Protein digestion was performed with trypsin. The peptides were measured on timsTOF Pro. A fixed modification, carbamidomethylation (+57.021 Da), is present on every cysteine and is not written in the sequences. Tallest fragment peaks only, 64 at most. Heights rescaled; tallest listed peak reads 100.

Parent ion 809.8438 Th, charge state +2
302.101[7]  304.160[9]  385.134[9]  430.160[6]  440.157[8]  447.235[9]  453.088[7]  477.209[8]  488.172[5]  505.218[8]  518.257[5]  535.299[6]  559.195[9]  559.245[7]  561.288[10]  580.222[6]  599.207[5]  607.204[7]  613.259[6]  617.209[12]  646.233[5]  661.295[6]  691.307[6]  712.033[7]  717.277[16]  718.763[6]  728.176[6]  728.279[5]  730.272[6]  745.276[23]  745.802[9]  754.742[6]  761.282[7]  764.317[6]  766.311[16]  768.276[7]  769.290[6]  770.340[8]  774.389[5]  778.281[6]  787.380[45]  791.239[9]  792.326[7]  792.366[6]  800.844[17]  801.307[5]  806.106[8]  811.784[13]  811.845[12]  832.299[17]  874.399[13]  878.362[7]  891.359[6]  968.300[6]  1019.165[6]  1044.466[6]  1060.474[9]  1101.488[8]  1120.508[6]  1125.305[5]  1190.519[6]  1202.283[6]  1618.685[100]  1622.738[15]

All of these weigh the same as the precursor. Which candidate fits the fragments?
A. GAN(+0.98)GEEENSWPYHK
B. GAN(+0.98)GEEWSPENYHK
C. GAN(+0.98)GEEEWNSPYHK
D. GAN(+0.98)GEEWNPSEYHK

Result: B, GAN(+0.98)GEEWSPENYHK.

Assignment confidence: high, 90%
Labelled peaks: y3 at 447.235; y4 at 561.288; y6 at 787.380; y7 at 874.399; y8 at 1060.474; y12++ at 745.802; b5 at 430.160; b6 at 559.195; b7 at 745.276; b8 at 832.299; y6-NH3 at 770.340; b13-NH3++ at 728.279; a7 at 717.277; parent-H2O++ at 800.844